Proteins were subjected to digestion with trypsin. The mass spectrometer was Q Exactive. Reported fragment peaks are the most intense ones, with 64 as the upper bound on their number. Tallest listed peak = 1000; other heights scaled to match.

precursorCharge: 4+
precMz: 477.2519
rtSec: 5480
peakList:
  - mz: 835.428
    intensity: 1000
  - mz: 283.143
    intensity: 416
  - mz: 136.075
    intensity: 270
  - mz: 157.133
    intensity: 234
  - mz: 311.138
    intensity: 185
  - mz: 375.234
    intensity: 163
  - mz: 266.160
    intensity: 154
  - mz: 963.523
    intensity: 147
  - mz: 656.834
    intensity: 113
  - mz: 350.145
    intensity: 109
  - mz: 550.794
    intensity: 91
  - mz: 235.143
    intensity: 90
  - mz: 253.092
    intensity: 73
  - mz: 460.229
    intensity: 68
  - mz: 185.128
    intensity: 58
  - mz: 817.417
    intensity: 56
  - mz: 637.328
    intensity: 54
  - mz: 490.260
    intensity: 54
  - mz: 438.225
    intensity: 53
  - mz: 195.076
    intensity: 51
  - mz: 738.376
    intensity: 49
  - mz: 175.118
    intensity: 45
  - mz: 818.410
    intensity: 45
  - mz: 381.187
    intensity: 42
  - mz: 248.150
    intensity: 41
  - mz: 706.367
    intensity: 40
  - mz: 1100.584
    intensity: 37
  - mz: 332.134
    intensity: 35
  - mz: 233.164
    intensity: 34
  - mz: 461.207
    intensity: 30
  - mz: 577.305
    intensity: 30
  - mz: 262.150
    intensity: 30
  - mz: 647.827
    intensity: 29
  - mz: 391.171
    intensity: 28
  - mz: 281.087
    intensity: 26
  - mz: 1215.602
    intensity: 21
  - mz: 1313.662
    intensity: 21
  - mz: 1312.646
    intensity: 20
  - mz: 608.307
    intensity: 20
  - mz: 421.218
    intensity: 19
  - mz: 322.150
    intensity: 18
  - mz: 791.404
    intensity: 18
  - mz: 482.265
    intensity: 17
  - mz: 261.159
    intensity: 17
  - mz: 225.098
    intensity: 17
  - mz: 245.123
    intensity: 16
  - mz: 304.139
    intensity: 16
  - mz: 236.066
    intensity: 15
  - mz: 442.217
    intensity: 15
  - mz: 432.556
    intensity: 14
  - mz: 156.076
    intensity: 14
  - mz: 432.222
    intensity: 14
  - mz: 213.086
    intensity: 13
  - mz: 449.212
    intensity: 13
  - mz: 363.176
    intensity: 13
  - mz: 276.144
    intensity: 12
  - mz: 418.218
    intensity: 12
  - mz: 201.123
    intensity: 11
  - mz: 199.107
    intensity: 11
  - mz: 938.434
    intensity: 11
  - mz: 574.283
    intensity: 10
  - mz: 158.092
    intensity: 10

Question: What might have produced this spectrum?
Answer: ALFYVPDHKPTFDLSR (firm, 99%)

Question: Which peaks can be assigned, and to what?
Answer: 175.118 -> y1 | 262.150 -> y2 | 375.234 -> y3 | 490.260 -> y4 | 637.328 -> y5 | 738.376 -> y6 | 835.428 -> y7 | 418.218 -> y7++ | 963.523 -> y8 | 482.265 -> y8++ | 1100.584 -> y9 | 550.794 -> y9++ | 1215.602 -> y10 | 608.307 -> y10++ | 656.834 -> y11++ | 438.225 -> y11+++ | 706.367 -> y12++ | 185.128 -> b2 | 158.092 -> y1-NH3 | 245.123 -> y2-NH3 | 817.417 -> y7-H2O | 647.827 -> y11-H2O++ | 157.133 -> a2 | 199.107 -> internal PT | 201.123 -> internal LS | 213.086 -> internal PD | 225.098 -> internal DH-CO | 233.164 -> internal LF-CO | 253.092 -> internal DH | 261.159 -> internal LF | 266.160 -> internal HK | 283.143 -> internal FY-CO | 311.138 -> internal FY | 350.145 -> internal PDH | 381.187 -> internal DHK | 449.212 -> internal VPDH | 574.283 -> internal PTFDL | 136.075 -> immonium Y

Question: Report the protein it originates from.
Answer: TRAP1 (MEDL_12079, A0A8S3QNR0), residues 362 to 377.

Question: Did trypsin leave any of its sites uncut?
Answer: Zero.